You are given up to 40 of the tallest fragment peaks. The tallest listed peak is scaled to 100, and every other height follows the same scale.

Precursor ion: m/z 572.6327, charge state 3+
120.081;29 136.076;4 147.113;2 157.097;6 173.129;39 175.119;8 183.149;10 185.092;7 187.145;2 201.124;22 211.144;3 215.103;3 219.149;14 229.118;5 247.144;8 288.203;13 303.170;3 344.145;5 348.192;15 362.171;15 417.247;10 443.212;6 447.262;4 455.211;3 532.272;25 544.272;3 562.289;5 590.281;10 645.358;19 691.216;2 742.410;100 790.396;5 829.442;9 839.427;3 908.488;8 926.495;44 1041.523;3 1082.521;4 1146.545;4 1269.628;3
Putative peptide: SLFVDLDPSPIDEIR
Match confidence: 99%
Calculated monoisotopic mass: 1714.8778 Da
Error: -0.9 ppm
Explained intensity: 93%
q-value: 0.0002
Source protein: Tubulin alpha chain (SMACR_04628, A0A8S9A4Y9)
Protein positions: 66-80
Residues the ladder does not order: S1-L2
Ion assignments: y1 at 175.119, y2 at 288.203, y3 at 417.247, y4 at 532.272, y5 at 645.358, y6 at 742.410, y7 at 829.442, y8 at 926.495, y9 at 1041.523, y11 at 1269.628, b2 at 201.124, b3 at 348.192, b4 at 447.262, b5 at 562.289, b7 at 790.396, y8-H2O at 908.488, b5-H2O at 544.272, a2 at 173.129, int(PS-CO) at 157.097, int(PI-CO) at 183.149, int(PS) at 185.092, int(PI) at 211.144, int(VD) at 215.103, int(FV-CO) at 219.149, int(DL) at 229.118, int(FV) at 247.144, int(DLD) at 344.145, int(FVD) at 362.171, int(VDLD) at 443.212, int(PIDE) at 455.211, imm. F at 120.081

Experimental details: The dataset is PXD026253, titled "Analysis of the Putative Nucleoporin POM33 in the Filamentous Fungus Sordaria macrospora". Origin (species): Sordaria macrospora. Proteolytic enzyme: trypsin. Instrument | Q Exactive HF. The peak lists were processed by MaxQuant, which moves fragments of known charge to their 1+ m/z.